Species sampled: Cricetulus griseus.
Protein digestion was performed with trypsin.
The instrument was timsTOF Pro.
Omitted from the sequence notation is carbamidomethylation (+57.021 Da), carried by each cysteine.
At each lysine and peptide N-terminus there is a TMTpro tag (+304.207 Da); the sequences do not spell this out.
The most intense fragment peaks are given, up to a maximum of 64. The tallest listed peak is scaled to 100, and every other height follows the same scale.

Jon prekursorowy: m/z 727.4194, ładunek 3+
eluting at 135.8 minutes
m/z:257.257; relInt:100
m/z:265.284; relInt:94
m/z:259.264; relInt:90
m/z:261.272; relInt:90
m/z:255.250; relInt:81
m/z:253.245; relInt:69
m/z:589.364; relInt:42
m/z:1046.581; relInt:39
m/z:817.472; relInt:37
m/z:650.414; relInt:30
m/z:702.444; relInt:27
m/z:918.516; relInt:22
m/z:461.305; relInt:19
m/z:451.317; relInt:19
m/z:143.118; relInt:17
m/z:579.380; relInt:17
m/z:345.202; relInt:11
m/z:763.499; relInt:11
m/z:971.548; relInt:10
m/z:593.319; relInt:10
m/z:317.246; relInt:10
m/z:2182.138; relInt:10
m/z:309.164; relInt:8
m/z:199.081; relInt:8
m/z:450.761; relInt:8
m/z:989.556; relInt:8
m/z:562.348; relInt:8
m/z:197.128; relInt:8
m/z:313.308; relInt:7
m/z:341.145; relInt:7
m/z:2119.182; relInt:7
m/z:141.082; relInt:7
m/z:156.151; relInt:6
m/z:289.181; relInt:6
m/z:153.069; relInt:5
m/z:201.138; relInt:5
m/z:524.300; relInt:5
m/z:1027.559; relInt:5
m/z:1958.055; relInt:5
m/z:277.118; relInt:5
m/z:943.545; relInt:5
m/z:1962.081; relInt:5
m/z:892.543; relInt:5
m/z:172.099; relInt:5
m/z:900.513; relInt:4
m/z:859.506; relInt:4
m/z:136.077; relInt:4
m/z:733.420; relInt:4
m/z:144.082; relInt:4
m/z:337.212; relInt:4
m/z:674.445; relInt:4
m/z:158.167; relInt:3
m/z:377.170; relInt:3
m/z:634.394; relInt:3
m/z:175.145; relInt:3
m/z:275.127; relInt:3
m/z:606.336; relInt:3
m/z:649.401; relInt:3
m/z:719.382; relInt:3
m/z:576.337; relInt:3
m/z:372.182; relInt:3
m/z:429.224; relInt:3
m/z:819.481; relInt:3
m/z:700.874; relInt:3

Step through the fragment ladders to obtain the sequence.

With m/z 727.4194 and charge 3+, the precursor has a neutral mass of 2179.236 Da.

For the y series, read from the C-terminus and start from water plus a proton (19.018):
y1 451.317: +432.299 = K(+304.21)
y2 579.380: +128.063 = Q
y3 650.414: +71.034 = A
y4 763.499: +113.085 = L/I
y5 892.543: +129.044 = E
Final y -> MH+: 1287.70 = a stretch that the mass alone does not identify

The b ions, taken from the N-terminus, build up from a proton (1.007):
b? 461.305: +460.298 = a gap, perhaps R, or G + V, after taking off the terminal +304.21
b? 589.364: +128.059 = Q
b? 702.444: +113.080 = L/I
b? 817.472: +115.028 = D
b? 918.516: +101.044 = T
b? 989.556: +71.040 = A
b? 1046.581: +57.025 = G

Given the precursor mass, the b ion at 1046.581 and the y ion at 892.543 break bonds that are 242.13 apart: a gap, perhaps E + L/I

Sequence with mass gaps: [460.298 Da]QLDTAG[242.13 Da]ELAQK. I and L are not distinguished.

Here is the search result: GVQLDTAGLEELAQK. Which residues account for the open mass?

Gap 460.298 -> [+304.2071]-GV (460.297)
Gap 242.13 -> LE (242.127)
Peptide mass: 2179.235 Da (calculated).

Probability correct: 0.99
Fragment ions:
y1	451.317
b2	461.305
y2-NH3	562.348
y2	579.380
b3	589.364
y3	650.414
b4	702.444
y4	763.499
b5	817.472
y5	892.543
b6-H2O	900.513
b6	918.516
b7-H2O	971.548
b7	989.556
b8	1046.581